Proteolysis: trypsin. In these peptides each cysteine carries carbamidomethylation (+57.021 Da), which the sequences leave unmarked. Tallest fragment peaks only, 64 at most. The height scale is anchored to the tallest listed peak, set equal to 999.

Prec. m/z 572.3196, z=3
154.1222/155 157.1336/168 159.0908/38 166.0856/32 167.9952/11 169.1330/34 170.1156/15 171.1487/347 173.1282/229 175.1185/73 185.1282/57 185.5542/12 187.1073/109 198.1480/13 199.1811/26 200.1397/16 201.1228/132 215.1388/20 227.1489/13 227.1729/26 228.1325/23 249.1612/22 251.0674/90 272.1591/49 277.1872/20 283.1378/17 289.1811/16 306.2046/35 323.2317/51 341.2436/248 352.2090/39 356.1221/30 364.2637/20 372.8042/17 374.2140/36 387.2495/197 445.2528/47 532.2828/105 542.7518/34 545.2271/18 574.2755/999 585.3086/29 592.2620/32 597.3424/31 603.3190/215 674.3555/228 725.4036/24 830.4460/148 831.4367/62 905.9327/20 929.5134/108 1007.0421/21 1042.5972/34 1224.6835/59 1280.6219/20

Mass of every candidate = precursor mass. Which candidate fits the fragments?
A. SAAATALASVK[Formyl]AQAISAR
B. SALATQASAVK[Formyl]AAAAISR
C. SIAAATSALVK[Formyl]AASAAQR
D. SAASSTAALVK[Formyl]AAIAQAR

C
The number of matched b and y ions is 1 for A, 2 for B, 11 for C and 3 for D.

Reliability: 90%
Peak assignments:
173.1282 → a2
175.1185 → y1
201.1228 → b2
272.1591 → b3
374.2140 → y3
445.2528 → y4
532.2828 → y5
585.3086 → y6-H2O
603.3190 → y6
674.3555 → y7
830.4460 → y8
929.5134 → y9
1042.5972 → y10